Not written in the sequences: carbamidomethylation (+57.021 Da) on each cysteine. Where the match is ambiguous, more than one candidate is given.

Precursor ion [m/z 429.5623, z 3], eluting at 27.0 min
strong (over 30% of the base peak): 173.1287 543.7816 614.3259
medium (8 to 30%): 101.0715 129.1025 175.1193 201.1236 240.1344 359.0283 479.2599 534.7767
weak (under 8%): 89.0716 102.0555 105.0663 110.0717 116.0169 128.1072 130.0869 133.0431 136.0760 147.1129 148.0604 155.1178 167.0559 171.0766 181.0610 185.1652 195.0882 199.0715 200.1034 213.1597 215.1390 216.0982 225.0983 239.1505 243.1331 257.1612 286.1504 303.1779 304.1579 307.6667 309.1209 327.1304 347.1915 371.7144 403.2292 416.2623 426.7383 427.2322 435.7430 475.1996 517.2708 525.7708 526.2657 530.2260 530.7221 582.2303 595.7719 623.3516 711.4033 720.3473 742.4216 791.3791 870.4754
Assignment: SLESQKPNVER
Confidence: firm
Other candidates: -
Modified residues: none | Chemical formula: C53H91N17O20 | Share of listed intensity explained: 70% | Backbone bonds with an ion: 9 of 10 | Protein: 60S ribosomal protein L13 (WBGene00204999, A0A2A6BUB5) | Protein's organism: Pristionchus pacificus | Stretches of unproven order: S1-L2
Fragment ions: y1 at 175.1193 | y2 at 304.1579 | y3 at 403.2292 | y4 at 517.2708 | y5 at 614.3259 | y5 2+ at 307.6667 | y6 at 742.4216 | y6 2+ at 371.7144 | y7 at 870.4754 | y7 2+ at 435.7430 | y8 2+ at 479.2599 | y9 2+ at 543.7816 | b2 at 201.1236 | y2-H2O at 286.1504 | y7-H2O 2+ at 426.7383 | y7-NH3 2+ at 427.2322 | y9-H2O 2+ at 534.7767 | a2 at 173.1287 | int(LE-CO) at 215.1390 | int(SQ) at 216.0982 | int(LE) at 243.1331 | int(QK) at 257.1612 | imm Q at 101.0715 | imm E at 102.0555

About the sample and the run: The study's record names Caenorhabditis briggsae and Pristionchus pacificus. Enzyme: trypsin. Spectra were recorded on Q Exactive Plus using HCD fragmentation.